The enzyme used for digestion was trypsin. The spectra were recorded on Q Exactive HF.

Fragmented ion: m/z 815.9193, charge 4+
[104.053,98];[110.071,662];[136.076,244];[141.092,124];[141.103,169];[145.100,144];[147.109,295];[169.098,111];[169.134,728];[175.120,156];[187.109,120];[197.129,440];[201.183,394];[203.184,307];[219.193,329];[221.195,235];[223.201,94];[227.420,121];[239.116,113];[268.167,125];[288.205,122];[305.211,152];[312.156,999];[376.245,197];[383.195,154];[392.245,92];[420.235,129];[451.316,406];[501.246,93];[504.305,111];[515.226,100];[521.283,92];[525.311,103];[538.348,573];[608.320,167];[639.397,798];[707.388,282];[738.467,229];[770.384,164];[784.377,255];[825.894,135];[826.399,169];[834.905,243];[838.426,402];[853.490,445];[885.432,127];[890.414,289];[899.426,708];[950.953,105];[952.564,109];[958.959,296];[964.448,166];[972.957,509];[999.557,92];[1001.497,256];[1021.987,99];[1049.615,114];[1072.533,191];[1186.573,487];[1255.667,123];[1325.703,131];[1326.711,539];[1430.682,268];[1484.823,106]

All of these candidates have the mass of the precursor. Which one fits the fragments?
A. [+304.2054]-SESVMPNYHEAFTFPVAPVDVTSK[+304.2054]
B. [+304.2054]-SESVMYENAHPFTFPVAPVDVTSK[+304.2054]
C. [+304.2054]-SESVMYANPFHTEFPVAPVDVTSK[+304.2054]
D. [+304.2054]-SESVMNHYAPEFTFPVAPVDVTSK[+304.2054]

C, peptide [+304.2054]-SESVMYANPFHTEFPVAPVDVTSK[+304.2054]. b and y ion matches: 15 for A, 16 for B, 21 for C and 15 for D.

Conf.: firm, 99%
What each peak is:
imm M: 104.053
imm H: 110.071
imm Y: 136.076
int(AP-CO): 141.103
int(AP): 169.098
int(PV-CO): 169.134
int(SV): 187.109
int(PV): 197.129
int(HT): 239.116
int(PVA): 268.167
tag ion: 305.211
int(PVD): 312.156
int(APVD): 383.195
b1: 392.245
y1: 451.316
int(FHTE): 515.226
b2: 521.283
y7++: 525.311
y2: 538.348
b3: 608.320
y3: 639.397
b4: 707.388
y4: 738.467
b11++: 784.377
b12-H2O++: 825.894
b12-NH3++: 826.399
b12++: 834.905
b5: 838.426
y5: 853.490
b13-H2O++: 890.414
b13++: 899.426
y6: 952.564
b14-NH3++: 964.448
b14++: 972.957
b6: 1001.497
y7: 1049.615
b7: 1072.533
b8: 1186.573
b10: 1430.682